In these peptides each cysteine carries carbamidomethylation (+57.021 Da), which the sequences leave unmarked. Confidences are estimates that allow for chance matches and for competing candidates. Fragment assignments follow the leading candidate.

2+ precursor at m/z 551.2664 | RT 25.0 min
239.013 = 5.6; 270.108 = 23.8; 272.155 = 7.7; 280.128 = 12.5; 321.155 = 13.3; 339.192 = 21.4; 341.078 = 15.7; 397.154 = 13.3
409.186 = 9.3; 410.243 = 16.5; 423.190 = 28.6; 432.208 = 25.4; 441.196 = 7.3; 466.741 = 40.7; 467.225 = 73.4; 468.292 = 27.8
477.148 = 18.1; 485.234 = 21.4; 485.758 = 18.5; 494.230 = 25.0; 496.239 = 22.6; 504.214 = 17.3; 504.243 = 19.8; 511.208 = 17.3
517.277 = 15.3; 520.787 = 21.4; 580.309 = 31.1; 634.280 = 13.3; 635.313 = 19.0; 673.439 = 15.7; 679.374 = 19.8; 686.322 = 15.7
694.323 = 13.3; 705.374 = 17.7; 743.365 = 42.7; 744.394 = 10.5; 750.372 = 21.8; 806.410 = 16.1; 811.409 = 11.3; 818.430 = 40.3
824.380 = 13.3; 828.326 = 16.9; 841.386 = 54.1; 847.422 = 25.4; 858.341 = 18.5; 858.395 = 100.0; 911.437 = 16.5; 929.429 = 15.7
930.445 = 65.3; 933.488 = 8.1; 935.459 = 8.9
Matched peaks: y2-17 = 321.155, y3 = 467.225, b5-18 = 504.214, y4 = 580.309, b6 = 635.313, y5 = 743.365, y6-17 = 841.386, y6 = 858.395, y7-18 = 911.437, y7 = 929.429
Interpretation: ATADYLEYR [high]
Elemental formula: C49H72N12O17
Precursor mass error: +4.0 ppm
Cleavages seen: 5 of 8
Protein: Pyruvate dehydrogenase complex repressor (BruAb2_0172, Q579R8)
Observed mass: 1100.518 Da

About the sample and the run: Taxonomy: Brucella abortus. Enzymatic digestion was performed using trypsin. The instrument used was timsTOF Pro.